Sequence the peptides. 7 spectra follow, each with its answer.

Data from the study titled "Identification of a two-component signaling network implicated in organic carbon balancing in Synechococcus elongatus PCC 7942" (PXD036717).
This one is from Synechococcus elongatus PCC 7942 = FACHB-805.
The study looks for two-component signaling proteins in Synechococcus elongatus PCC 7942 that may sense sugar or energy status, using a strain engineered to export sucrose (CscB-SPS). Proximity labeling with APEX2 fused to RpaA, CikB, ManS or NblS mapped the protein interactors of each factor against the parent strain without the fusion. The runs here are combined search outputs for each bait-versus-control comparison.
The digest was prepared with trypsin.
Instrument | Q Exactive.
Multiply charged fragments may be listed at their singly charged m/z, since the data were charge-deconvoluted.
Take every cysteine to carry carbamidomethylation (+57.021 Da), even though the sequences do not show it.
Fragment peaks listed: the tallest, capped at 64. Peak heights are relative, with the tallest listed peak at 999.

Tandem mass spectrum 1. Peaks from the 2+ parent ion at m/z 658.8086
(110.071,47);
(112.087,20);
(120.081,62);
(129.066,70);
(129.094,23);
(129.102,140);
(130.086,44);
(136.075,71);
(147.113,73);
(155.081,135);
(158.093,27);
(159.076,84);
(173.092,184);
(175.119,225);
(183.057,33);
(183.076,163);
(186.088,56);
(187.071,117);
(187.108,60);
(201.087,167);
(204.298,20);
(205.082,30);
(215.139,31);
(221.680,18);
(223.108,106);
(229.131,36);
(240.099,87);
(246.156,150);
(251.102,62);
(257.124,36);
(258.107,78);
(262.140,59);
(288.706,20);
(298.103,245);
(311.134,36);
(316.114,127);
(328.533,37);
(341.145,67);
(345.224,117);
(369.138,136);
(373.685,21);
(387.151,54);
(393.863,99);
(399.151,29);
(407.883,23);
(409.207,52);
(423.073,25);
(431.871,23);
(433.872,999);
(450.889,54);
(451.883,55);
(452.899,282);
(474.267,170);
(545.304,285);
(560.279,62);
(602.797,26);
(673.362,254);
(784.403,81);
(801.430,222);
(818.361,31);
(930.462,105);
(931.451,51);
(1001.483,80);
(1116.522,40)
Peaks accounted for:
| m/z | ion |
|---|---|
| 175.119 | y1 +R |
| 246.156 | y2 +A |
| 345.224 | y3 +V |
| 474.267 | y4 +E |
| 545.304 | y5 +A |
| 673.362 | y6 +Q |
| 930.462 | y8 +Q[Deamidated]Q |
| 1116.522 | y10 +DA |
| 201.087 | b2 +EA |
| 316.114 | b3 +D |
| 387.151 | b4 +A |
| 158.093 | y1-NH3 |
| 229.131 | y2-NH3 |
| 784.403 | y7-NH3 |
| 183.076 | b2-H2O |
| 298.103 | b3-H2O |
| 369.138 | b4-H2O |
| 173.092 | a2 |
| 159.076 | internal AD-CO |
| 187.071 | internal AD |
| 257.124 | internal QQ |
| 258.107 | internal Q[Deamidated]Q |
| 112.087 | R-NH3 immonium |
ID: EADAQ[Deamidated]QQAEVAR (98%)
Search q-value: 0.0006

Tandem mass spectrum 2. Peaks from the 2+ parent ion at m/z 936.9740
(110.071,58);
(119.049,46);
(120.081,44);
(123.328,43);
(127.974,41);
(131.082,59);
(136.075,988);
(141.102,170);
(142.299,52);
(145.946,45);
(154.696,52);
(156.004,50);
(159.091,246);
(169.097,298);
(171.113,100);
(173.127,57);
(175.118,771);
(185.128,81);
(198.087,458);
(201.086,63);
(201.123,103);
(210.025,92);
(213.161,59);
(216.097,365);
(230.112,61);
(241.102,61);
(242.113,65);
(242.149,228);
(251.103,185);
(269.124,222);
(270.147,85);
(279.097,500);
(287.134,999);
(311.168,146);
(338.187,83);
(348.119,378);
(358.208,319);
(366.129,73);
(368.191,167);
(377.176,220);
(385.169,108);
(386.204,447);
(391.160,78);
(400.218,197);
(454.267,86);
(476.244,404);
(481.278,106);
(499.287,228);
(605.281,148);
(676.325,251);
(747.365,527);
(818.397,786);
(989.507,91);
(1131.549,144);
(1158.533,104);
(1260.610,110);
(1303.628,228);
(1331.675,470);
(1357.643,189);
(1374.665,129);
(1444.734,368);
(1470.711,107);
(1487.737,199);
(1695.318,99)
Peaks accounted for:
| m/z | ion |
|---|---|
| 175.118 | y1 +R |
| 377.176 | y3 +SD |
| 476.244 | y4 +V |
| 605.281 | y5 +E |
| 676.325 | y6 +A |
| 747.365 | y7 +A |
| 818.397 | y8 +A |
| 989.507 | y9 +K[Carbamyl] |
| 1303.628 | y12 +ENA |
| 1374.665 | y13 +A |
| 1487.737 | y14 +L |
| 216.097 | b3 +GSA |
| 287.134 | b4 +A |
| 386.204 | b5 +V |
| 499.287 | b6 +L |
| 1357.643 | y13-NH3 |
| 1470.711 | y14-NH3 |
| 198.087 | b3-H2O |
| 269.124 | b4-H2O |
| 368.191 | b5-H2O |
| 481.278 | b6-H2O |
| 358.208 | a5 |
| 171.113 | internal AV |
| 185.128 | internal LA |
| 201.086 | internal AE |
| 213.161 | internal VL |
| 230.112 | internal SAA |
| 242.149 | internal AAV |
ID: GSAAVLAENAK[Carbamyl]AAAEVSDR (90%)
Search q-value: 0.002

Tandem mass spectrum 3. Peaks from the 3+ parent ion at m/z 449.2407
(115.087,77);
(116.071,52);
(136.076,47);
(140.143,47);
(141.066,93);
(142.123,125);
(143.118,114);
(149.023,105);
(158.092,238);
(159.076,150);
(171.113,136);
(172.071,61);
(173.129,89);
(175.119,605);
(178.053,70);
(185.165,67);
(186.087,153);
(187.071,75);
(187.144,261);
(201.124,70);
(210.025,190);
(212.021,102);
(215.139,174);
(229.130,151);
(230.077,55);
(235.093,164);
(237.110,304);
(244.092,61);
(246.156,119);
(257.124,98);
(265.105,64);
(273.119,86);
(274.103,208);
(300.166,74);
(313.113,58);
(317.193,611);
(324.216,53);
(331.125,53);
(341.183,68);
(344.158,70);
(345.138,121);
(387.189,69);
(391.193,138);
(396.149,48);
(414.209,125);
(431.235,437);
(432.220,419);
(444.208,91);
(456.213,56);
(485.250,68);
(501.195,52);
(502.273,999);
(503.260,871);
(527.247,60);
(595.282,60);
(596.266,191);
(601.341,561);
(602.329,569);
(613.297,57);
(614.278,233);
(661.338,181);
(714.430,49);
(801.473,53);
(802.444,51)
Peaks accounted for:
| m/z | ion |
|---|---|
| 175.119 | y1 +R |
| 246.156 | y2 +A |
| 317.193 | y3 +A |
| 431.235 | y4 +N |
| 502.273 | y5 +A |
| 601.341 | y6 +V |
| 714.430 | y7 +I |
| 215.139 | b2 +IT |
| 387.189 | b4 +GN[Deamidated] |
| 158.092 | y1-NH3 |
| 229.130 | y2-NH3 |
| 300.166 | y3-NH3 |
| 414.209 | y4-NH3 |
| 485.250 | y5-NH3 |
| 527.247 | b6-H2O |
| 614.278 | b7-H2O |
| 187.144 | a2 |
| 141.066 | internal TG-H2O |
| 143.118 | internal VA-CO |
| 159.076 | internal TG |
| 171.113 | internal VA |
| 173.129 | internal SI-CO |
| 186.087 | internal AN |
| 187.071 | internal N[Deamidated]A |
| 201.124 | internal SI |
| 244.092 | internal GN[Deamidated]A |
| 257.124 | internal ANA |
| 274.103 | internal TGN[Deamidated] |
| 331.125 | internal GN[Deamidated]AS |
| 345.138 | internal TGN[Deamidated]A |
ID: ITGN[Deamidated]ASSIVANAAR (95%)

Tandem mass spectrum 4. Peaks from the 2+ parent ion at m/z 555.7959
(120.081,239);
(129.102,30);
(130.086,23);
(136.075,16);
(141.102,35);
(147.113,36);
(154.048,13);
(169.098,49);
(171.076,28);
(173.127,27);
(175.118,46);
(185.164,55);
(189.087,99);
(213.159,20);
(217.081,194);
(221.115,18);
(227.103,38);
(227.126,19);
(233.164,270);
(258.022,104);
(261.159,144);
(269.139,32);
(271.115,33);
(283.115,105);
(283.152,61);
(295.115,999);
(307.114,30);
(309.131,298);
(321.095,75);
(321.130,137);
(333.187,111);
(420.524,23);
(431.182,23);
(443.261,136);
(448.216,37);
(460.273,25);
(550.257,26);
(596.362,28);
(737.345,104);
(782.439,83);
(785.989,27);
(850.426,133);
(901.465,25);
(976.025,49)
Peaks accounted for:
| m/z | ion |
|---|---|
| 175.118 | y1 +R |
| 333.187 | y3 +GT |
| 448.216 | y4 +N[Deamidated] |
| 737.345 | y7 +STT |
| 850.426 | y8 +I |
| 261.159 | b2 +LF |
| 431.182 | y4-NH3 |
| 443.261 | b4-H2O |
| 233.164 | a2 |
| 120.081 | F immonium |
ID: LFISTTN[Deamidated]GTR (99%)
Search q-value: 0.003

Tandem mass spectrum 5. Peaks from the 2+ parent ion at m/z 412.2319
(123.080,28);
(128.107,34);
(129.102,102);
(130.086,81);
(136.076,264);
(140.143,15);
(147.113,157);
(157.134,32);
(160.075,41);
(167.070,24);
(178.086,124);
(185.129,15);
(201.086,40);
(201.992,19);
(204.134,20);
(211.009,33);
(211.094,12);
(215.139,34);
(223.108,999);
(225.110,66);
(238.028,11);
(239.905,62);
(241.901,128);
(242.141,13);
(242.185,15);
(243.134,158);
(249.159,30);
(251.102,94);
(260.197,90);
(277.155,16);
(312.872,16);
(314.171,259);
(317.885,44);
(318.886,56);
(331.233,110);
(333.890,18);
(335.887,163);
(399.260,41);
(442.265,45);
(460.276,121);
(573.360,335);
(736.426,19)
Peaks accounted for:
| m/z | ion |
|---|---|
| 147.113 | y1 +K |
| 260.197 | y2 +I |
| 331.233 | y3 +A |
| 460.276 | y4 +Q[Deamidated] |
| 573.360 | y5 +L |
| 736.426 | y6 +Y |
| 251.102 | b2 +SY |
| 129.102 | y1-H2O |
| 130.086 | y1-NH3 |
| 242.185 | y2-H2O |
| 442.265 | y4-H2O |
| 223.108 | a2 |
| 157.134 | internal AI-CO |
| 185.129 | internal AI |
| 201.086 | internal Q[Deamidated]A |
| 215.139 | internal LQ[Deamidated]-CO |
| 243.134 | internal LQ[Deamidated] |
| 249.159 | internal YL-CO |
| 277.155 | internal YL |
| 314.171 | internal LQ[Deamidated]A |
| 136.076 | Y immonium |
ID: SYLQ[Deamidated]AIK (99%)
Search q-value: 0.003

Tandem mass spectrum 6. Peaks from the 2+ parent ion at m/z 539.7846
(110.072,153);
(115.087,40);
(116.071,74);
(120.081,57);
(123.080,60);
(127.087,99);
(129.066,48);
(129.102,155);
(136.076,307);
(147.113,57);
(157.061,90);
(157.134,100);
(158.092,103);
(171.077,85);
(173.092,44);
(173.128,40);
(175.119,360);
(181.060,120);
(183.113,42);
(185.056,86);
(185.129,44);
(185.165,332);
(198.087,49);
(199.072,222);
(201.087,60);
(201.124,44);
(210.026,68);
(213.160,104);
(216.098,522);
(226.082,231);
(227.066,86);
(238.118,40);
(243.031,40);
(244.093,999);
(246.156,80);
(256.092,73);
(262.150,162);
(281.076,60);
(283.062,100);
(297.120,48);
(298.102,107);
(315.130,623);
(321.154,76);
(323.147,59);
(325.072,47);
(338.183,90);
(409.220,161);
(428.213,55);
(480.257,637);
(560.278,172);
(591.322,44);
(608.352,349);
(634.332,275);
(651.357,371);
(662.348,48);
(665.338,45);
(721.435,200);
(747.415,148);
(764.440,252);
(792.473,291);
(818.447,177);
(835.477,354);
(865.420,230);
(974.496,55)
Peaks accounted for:
| m/z | ion |
|---|---|
| 175.119 | y1 +R |
| 338.183 | y2 +Y |
| 409.220 | y3 +A |
| 480.257 | y4 +A |
| 651.357 | y5 +K[Carbamyl] |
| 764.440 | y6 +I |
| 835.477 | y7 +A |
| 244.093 | b2 +NE |
| 315.130 | b3 +A |
| 428.213 | b4 +I |
| 158.092 | y1-NH3 |
| 321.154 | y2-NH3 |
| 634.332 | y5-NH3 |
| 747.415 | y6-NH3 |
| 818.447 | y7-NH3 |
| 226.082 | b2-H2O |
| 227.066 | b2-NH3 |
| 297.120 | b3-H2O |
| 298.102 | b3-NH3 |
| 216.098 | a2 |
| 157.134 | internal AI-CO |
| 173.092 | internal EA-CO |
| 185.129 | internal AI |
| 201.087 | internal EA |
| 136.076 | Y immonium |
ID: NEAIK[Carbamyl]AAYR (90%)
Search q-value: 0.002

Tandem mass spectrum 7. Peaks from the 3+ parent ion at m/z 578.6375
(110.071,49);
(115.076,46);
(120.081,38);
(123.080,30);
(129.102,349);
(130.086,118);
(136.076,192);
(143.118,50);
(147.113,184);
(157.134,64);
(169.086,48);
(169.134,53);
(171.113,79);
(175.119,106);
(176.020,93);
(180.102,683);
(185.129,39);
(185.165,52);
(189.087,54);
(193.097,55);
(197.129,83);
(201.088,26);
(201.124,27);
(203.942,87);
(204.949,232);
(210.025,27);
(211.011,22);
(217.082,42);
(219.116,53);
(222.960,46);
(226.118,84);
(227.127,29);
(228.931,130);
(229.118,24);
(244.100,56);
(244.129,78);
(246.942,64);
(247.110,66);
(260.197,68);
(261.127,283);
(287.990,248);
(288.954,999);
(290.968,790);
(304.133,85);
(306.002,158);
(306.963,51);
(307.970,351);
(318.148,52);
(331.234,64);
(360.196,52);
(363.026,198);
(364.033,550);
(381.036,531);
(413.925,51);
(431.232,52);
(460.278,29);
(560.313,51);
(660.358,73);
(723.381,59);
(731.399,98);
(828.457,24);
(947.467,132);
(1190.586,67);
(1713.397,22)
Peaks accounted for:
| m/z | ion |
|---|---|
| 147.113 | y1 +K |
| 260.197 | y2 +L |
| 331.234 | y3 +A |
| 460.278 | y4 +E |
| 660.358 | y6 +AQ[Deamidated] |
| 731.399 | y7 +A |
| 947.467 | y9 +SE |
| 1190.586 | y11 +DK |
| 261.127 | b2 +IM[Oxidation] |
| 360.196 | b3 +V |
| 431.232 | b4 +A |
| 129.102 | y1-H2O |
| 130.086 | y1-NH3 |
| 197.129 | b2-CH4SO |
ID: IM[Oxidation]VAIDKSEAAQ[Deamidated]EALK (90%)
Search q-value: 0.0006